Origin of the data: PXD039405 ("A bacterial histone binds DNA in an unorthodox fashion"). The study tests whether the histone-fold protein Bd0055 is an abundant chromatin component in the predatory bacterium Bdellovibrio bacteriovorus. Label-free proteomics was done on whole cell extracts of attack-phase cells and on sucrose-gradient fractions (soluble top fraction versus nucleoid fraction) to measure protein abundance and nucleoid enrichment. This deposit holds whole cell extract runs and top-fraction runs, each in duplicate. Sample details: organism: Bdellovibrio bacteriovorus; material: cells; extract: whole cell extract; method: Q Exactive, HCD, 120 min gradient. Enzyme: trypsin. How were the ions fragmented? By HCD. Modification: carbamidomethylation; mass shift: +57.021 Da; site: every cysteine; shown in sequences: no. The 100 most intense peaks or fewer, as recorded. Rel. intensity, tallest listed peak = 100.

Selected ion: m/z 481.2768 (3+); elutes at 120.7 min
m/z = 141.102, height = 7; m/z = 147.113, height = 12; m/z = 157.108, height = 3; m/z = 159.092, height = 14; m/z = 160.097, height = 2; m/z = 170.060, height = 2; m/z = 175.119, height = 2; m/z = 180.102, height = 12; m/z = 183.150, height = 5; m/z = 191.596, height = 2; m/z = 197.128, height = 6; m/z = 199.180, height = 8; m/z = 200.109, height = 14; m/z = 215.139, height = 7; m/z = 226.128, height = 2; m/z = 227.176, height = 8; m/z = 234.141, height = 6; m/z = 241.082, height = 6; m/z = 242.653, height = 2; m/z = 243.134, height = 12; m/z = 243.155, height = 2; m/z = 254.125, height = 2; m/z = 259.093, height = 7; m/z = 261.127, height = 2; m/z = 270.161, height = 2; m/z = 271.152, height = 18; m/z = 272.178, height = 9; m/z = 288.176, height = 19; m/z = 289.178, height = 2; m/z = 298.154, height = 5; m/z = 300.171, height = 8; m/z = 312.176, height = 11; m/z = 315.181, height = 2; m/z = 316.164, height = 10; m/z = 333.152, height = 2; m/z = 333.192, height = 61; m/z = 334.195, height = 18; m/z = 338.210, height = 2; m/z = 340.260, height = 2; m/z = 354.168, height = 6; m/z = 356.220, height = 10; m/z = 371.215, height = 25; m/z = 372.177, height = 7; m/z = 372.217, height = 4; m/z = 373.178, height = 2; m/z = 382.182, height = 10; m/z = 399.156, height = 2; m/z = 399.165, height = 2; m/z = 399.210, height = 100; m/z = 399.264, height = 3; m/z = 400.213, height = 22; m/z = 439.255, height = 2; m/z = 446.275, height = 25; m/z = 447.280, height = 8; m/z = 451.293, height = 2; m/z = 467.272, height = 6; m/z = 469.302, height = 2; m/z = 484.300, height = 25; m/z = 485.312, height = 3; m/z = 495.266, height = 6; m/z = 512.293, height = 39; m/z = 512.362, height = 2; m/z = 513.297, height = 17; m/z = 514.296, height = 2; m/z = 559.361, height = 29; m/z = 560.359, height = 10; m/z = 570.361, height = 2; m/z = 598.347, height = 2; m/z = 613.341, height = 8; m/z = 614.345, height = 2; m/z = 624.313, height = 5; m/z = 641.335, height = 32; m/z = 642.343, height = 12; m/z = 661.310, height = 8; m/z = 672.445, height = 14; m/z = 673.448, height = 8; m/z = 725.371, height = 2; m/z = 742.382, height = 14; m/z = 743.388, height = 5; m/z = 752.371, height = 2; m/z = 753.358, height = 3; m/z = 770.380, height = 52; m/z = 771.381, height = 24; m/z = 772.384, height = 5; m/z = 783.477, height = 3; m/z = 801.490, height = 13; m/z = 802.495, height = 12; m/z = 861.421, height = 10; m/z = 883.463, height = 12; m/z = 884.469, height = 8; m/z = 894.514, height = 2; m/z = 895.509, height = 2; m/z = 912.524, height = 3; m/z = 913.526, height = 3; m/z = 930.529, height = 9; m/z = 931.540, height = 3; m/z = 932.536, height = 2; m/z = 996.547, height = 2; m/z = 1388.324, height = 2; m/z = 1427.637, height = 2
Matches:
- RNQLEELLIWK - firm
PTMs: none
Formula: C66H108N18O18
Calculated mass: 1440.8089 Da
Error: -0.2 ppm
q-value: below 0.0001
Explained peaks: y1 = 147.113 | immonium W = 159.092 | immonium W isotope = 160.097 | b3-17^2+ = 191.596 | int. LL-28 = 199.180 | b3^2+ = 200.109 | int. LE-28 = 215.139 | int. LL = 227.176 | int. EE-18 = 241.082 | int. LE = 243.134 | a2 = 243.155 | b2-17 = 254.125 | int. EE = 259.093 | b2 = 271.152 | int. IW-28 = 272.178 | int. IW = 300.171 | y2-18 = 315.181 | y2-17 = 316.164 | y2 = 333.192 | y2 isotope = 334.195 | int. ELL-18 = 338.210 | int. LLI = 340.260 | int. LEE-18 = 354.168 | int. ELL = 356.220 | a3 = 371.215 | int. LEE = 372.177 | a3 isotope = 372.217 | int. LEE isotope = 373.178 | b3-17 = 382.182 | b3 = 399.210 | b3 isotope = 400.213 | y3 = 446.275 | y3 isotope = 447.280 | int. ELLI = 469.302 | a4 = 484.300 | b4-17 = 495.266 | b4 = 512.293 | b4 isotope = 513.297 | b4 2nd isotope = 514.296 | y4 = 559.361 | y4 isotope = 560.359 | a5 = 613.341 | a5 isotope = 614.345 | b5-17 = 624.313 | b5 = 641.335 | b5 isotope = 642.343 | y5 = 672.445 | y5 isotope = 673.448 | a6 = 742.382 | a6 isotope = 743.388 | b6-18 = 752.371 | b6-17 = 753.358 | b6 = 770.380 | b6 isotope = 771.381 | b6 2nd isotope = 772.384 | y6-18 = 783.477 | y6 = 801.490 | y6 isotope = 802.495 | b7 = 883.463 | b7 isotope = 884.469 | y7-18 = 912.524 | y7-18 isotope = 913.526 | y7 = 930.529 | y7 isotope = 931.540 | y7 2nd isotope = 932.536 | b8 = 996.547